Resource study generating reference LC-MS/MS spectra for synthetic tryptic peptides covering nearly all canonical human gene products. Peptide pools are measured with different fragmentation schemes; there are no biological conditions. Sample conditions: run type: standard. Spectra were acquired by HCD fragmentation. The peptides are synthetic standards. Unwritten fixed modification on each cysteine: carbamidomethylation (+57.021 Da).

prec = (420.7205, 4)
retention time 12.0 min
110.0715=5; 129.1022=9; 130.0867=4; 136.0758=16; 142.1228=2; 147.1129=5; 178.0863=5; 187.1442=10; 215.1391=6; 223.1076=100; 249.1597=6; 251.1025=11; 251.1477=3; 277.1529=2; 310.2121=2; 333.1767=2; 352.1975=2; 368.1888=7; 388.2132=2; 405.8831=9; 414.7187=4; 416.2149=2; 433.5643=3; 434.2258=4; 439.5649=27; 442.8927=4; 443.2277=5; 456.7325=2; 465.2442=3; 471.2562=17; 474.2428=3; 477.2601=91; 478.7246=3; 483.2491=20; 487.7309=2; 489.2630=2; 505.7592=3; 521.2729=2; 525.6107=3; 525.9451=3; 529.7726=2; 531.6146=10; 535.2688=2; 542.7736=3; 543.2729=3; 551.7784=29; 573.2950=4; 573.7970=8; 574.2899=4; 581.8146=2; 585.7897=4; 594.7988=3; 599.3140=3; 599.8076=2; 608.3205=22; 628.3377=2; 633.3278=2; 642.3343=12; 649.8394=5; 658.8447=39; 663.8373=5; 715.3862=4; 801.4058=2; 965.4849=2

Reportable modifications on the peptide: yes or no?
No modifications to list.

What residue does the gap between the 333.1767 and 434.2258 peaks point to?
The interval measures 101.0491 and matches threonine (T), residue mass 101.0477.

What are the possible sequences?
SYLTIHHRTHTGEK, 99%

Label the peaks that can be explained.
  147.1129 y_1 +K
  333.1767 y_3 +GE
  434.2258 y_4 +T
  414.7187 y_7++ +RTH
  965.4849 y_8 +H
  483.2491 y_8++
  551.7784 y_9++ +H
  368.1888 y_9+++
  608.3205 y_10++ +I
  405.8831 y_10+++
  658.8447 y_11++ +T
  439.5649 y_11+++
  477.2601 y_12+++ +L
  531.6146 y_13+++ +Y
  251.1025 b_2 +SY
  416.2149 b_10+++
  129.1022 y_1-H2O
  130.0867 y_1-NH3
  474.2428 y_8-H2O++
  542.7736 y_9-H2O++
  599.3140 y_10-H2O++
  599.8076 y_10-NH3++
  649.8394 y_11-H2O++
  223.1076 a_2
  187.1442 LT-CO internal
  215.1391 LT internal
  249.1597 YL-CO internal
  277.1529 YL internal
  352.1975 TIH internal
  110.0715 imm. H
  136.0758 imm. Y
  543.2729 y_9-H2O++ isotope

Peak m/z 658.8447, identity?
Assignment for m/z 658.8447: y_11++, i.e. the last 11 residues (TIHHRTHTGEK), charge 2+.

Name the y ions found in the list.
y1, y3, y4, y7, y8, y9, y10, y11, y12 and y13.

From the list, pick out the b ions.
b2 and b10.